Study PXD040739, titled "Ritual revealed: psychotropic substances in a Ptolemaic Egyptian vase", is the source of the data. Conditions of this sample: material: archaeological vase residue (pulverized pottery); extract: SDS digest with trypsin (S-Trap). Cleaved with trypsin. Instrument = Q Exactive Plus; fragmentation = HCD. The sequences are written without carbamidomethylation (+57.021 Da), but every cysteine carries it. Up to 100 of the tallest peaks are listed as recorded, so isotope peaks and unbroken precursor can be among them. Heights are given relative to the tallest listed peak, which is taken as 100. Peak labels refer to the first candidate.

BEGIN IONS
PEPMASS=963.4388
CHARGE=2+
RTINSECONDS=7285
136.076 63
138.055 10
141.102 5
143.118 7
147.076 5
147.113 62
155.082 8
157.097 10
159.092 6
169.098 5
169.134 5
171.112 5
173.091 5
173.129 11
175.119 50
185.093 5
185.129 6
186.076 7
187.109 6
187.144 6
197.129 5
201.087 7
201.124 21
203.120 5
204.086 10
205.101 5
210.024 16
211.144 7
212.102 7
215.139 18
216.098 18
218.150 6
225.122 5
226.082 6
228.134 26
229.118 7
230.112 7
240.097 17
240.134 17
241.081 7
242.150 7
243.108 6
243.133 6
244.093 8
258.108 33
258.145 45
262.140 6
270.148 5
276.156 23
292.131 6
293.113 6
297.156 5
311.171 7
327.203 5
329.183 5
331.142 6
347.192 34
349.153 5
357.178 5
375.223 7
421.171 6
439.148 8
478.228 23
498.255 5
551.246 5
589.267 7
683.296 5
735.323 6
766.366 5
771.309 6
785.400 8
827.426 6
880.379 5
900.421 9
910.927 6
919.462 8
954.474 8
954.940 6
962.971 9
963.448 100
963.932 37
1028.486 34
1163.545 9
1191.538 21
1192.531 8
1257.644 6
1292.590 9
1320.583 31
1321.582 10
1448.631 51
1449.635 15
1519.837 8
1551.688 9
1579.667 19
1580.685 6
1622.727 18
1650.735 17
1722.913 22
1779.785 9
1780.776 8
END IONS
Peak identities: 136.08 immonium Y, 147.11 y1, 173.09 internal AE-CO, 201.09 internal AE, 216.10 internal NE-CO, 226.08 internal NE-H2O, 228.13 internal LN, 230.11 internal EQ-CO, 240.10 internal EQ-H2O, 244.09 internal NE, 258.11 internal EQ, 258.15 y2-H2O, 276.16 y2, 292.13 internal QY, 293.11 internal YE, 329.18 y3-H2O, 331.14 internal QMA, 347.19 y3, 357.18 internal LNE, 421.17 internal QYE, 478.23 y4, 498.26 b4, 589.27 y5-NH3, 735.32 y6, 785.40 b6, 880.38 y7-H2O, 900.42 b7, 954.94 prec-NH3^2+, 1028.49 b8, 1163.55 a9, 1191.54 b9, 1292.59 a10, 1320.58 b10, 1321.58 b10 13C, 1448.63 b11, 1449.64 b11 13C, 1551.69 a12, 1579.67 b12, 1622.73 a13, 1650.74 b13, 1779.79 b14, 1780.78 b14 13C
Peptide call: (fo)-ILNEMRDQYEQMAEK, probability 0.85
Molecular formula: C80H128N22O29S2
Precursor mass error: -1.5 ppm
Backbone bonds with an ion: 10 of 14
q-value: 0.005
Measured neutral mass: 1924.863 Da
Order taken from the database: I1-E4, M5-R6